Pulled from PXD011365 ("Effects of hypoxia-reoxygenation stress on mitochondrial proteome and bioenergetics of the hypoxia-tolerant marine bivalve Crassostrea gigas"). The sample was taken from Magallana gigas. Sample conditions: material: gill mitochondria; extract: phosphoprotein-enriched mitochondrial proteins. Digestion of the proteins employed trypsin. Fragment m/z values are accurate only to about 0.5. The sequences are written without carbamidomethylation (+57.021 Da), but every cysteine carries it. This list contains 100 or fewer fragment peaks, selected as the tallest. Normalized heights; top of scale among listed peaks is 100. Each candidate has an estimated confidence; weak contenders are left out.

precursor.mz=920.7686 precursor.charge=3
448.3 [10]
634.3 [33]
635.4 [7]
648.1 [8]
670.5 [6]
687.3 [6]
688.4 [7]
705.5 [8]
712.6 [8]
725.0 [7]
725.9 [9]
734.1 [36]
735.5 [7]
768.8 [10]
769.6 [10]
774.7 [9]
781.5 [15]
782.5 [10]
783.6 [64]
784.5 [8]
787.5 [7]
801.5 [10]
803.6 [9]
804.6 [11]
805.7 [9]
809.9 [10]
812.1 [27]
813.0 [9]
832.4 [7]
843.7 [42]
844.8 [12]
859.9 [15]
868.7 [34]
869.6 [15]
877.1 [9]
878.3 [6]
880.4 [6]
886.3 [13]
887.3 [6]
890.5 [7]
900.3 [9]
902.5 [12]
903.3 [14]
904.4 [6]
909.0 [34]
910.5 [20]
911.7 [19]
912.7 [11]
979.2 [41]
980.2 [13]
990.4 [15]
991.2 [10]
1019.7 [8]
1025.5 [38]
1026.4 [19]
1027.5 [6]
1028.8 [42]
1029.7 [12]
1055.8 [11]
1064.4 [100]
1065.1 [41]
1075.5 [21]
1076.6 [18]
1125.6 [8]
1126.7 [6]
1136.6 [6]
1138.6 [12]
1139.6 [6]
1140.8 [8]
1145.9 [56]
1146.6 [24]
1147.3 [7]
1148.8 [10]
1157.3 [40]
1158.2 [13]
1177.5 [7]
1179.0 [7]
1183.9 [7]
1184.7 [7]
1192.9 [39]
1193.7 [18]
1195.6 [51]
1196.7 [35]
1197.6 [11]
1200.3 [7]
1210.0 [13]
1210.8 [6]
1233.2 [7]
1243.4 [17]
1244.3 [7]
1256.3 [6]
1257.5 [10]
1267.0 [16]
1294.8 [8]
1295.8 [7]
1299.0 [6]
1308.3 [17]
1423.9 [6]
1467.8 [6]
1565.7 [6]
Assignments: 448.3 is y_4, 634.3 is y_5 or b_5, 648.1 is y_11(2+), 687.3 is b_6-H2O, 725.0 is b_12-H2O(2+), 734.1 is b_12(2+), 781.5 is y_6, 783.6 is b_13(2+), 804.6 is b_7, 812.1 is b_14(2+), 843.7 is y_14(2+), 868.7 is b_15(2+), 902.5 is b_8-NH3, 910.5 is y_7, 979.2 is y_16(2+), 990.4 is b_17(2+), 1025.5 is y_8, 1026.4 is y_8 isotope, 1028.8 is y_17(2+), 1064.4 is y_18(2+) or b_18(2+), 1075.5 is b_9, 1076.6 is b_9 isotope, 1136.6 is y_19-H2O(2+), 1138.6 is y_9, 1139.6 is y_9 isotope, 1145.9 is y_19(2+), 1157.3 is b_19(2+), 1177.5 is y_10-H2O, 1192.9 is b_20(2+), 1195.6 is y_10, 1196.7 is y_10 isotope, 1210.0 is y_20(2+), 1243.4 is b_21(2+), 1267.0 is y_21(2+), 1294.8 is y_11, 1295.8 is y_11 isotope, 1565.7 is b_13
Matches: {"DLNQYAVDRPMYVGLDEFWATEK": "99%"}
Molecular formula: C125H182N30O39S | Calculated monoisotopic mass: 2759.2901 Da | Share of listed intensity explained: 59% | Bond coverage: 15 of 22 | Order not shown by the fragments: D1-L2, Y5-A6, D8-R9, P10-Y12, F18-W19, E22-K23